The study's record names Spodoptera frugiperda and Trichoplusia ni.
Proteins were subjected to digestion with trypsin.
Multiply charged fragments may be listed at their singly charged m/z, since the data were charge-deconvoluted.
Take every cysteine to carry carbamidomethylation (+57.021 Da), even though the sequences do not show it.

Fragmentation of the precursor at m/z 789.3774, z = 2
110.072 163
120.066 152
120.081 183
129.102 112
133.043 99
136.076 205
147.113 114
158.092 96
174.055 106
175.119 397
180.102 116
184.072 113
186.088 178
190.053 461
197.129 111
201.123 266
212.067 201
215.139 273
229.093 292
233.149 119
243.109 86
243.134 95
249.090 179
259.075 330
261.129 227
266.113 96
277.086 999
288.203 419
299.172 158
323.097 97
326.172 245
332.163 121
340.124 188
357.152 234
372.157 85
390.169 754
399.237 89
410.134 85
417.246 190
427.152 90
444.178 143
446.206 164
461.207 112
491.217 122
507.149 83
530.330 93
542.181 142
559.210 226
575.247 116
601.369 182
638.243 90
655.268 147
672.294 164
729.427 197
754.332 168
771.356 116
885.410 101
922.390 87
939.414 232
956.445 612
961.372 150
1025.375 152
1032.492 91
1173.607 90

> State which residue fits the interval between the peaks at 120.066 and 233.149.
Here the gap is 113.083, a match for leucine or isoleucine (L/I) with its residue mass of 113.084.

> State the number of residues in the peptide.
Peptide length = 14 residues.

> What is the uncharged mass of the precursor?
That works out to 1576.740 Da: (m/z − 1.00728) × 2.

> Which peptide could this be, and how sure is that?
NNQSDIVNAIM(ox)ELT, 0.99

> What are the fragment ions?
y1 at 120.066, b2-NH3 at 212.067, y2-H2O at 215.139, b2 at 229.093, y2 at 233.149, NAI internal at 299.172, AIM(ox) internal at 332.163, b3-NH3 at 340.124, b3 at 357.152, IM(ox)E-H2O internal at 372.157, IM(ox)E internal at 390.169, b4-NH3 at 427.152, b4 at 444.178, NAIM(ox) internal at 446.206, AIM(ox)E internal at 461.207, y4-H2O at 491.217, b5-NH3 at 542.181, b5 at 559.210, b6-NH3 at 655.268, b6 at 672.294, b7-NH3 at 754.332, b7 at 771.356, b8 at 885.410, b9-NH3 at 939.414, b9 at 956.445